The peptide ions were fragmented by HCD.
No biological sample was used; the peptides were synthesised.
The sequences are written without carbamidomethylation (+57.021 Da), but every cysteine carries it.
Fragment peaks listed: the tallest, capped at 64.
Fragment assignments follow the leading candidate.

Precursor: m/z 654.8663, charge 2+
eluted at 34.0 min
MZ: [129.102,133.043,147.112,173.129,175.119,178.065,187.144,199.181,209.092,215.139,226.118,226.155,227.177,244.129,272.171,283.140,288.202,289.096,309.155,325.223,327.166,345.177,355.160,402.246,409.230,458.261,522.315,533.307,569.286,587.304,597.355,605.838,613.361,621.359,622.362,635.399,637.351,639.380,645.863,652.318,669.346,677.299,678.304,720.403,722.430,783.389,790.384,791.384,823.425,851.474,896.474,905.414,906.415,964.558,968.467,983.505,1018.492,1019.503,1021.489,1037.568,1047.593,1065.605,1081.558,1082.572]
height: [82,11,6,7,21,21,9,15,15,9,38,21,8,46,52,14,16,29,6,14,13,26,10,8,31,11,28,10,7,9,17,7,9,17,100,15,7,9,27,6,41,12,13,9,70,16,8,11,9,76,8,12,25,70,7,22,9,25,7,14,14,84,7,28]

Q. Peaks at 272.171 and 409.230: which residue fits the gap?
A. The match is histidine (H): gap 137.059, residue mass 137.059.

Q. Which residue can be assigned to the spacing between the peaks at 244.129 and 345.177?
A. The observed gap, 101.048, agrees with the residue mass of threonine (T), 101.048.

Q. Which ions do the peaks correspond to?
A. 175.119 is y1, 272.171 is y2, 409.230 is y3, 522.315 is y4, 635.399 is y5, 722.430 is y6, 851.474 is y7, 964.558 is y8, 1065.605 is y9, 533.307 is y9(2+), 597.355 is y10(2+), 244.129 is b2, 345.177 is b3, 458.261 is b4, 587.304 is b5, 1037.568 is b9, 1047.593 is y9-18, 226.118 is b2-18, 327.166 is b3-18, 645.863 is precursor-18(2+), 187.144 is TL-28 internal, 199.181 is IL-28 internal, 215.139 is TL internal, 227.177 is IL internal

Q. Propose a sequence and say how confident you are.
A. DKTLESILHPR
Confidence: confident